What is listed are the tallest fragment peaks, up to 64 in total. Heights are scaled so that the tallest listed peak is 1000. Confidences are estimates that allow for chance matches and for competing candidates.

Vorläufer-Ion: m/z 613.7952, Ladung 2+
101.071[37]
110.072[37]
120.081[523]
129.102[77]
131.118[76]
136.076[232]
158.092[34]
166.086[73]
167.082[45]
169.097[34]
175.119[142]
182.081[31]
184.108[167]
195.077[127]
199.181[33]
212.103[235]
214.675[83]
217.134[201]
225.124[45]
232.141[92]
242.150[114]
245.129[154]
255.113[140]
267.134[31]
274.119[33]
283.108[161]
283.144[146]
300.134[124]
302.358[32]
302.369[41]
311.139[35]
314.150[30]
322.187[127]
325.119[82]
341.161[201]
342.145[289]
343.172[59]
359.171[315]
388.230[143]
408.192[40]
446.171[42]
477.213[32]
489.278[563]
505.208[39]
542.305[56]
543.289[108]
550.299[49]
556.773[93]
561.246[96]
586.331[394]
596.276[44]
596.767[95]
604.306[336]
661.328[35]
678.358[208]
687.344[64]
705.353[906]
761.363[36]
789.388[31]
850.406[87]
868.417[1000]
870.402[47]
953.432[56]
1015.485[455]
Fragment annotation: 120.081 (imm(F)), 136.076 (imm(Y)), 158.092 (y(1)-NH3), 175.119 (y(1)), 184.108 (a(2)), 195.077 (b(2)-NH3), 212.103 (b(2)), 217.134 (int(PF-CO)), 232.141 (y(2)), 245.129 (int(PF)), 283.144 (int(FY-CO)), 311.139 (int(FY)), 341.161 (b(3)-H2O), 342.145 (b(3)-NH3), 359.171 (b(3)), 388.230 (y(4)), 408.192 (int(PFY)), 489.278 (y(5)), 505.208 (b(4)-NH3), 556.773 (y(10)²⁺), 604.306 (y(6)), 687.344 (y(7)-H2O), 705.353 (y(7)), 850.406 (y(8)-H2O), 868.417 (y(8)), 1015.485 (y(9))
Candidates:
1. NPFYTDTGVGR | 0.99
PTMs: none
Precursor error: +2.5 ppm
Observed mass: 1225.576 Da
Residues whose order the peaks leave open: G8-V9

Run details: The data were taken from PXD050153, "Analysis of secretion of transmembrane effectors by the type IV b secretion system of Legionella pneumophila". The sample was taken from Legionella pneumophila. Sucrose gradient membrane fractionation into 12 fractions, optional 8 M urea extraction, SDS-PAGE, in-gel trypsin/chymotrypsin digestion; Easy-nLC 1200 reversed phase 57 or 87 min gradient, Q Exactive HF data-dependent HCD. Peptides were generated by digestion with trypsin. Fragmentation was done with HCD.